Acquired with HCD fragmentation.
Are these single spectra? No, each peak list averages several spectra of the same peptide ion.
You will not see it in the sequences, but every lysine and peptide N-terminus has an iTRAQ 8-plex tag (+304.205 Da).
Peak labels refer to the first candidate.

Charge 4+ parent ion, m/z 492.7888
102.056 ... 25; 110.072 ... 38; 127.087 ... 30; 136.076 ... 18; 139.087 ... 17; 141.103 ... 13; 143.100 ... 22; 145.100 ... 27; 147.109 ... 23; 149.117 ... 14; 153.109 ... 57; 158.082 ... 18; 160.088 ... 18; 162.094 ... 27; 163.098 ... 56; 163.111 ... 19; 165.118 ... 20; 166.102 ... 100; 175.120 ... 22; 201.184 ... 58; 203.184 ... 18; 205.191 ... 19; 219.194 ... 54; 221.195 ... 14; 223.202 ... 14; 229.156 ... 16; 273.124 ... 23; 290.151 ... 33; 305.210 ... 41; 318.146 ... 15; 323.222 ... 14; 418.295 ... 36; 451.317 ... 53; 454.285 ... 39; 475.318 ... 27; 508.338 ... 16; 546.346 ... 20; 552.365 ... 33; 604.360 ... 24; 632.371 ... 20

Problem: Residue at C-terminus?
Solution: The residue is arginine (R).

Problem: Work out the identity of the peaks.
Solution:
175.12	y1 +R
454.29	y5(2+)
546.35	y7(2+) +AI
632.37	y9(2+) +GD
418.30	b1 +L
475.32	b2 +G
604.36	b3 +E
102.06	Imm-E
305.21	whole tag

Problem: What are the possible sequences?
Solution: LGETGDAIAKQTR
P(correct): 99%
Lower-ranked matches: nothing close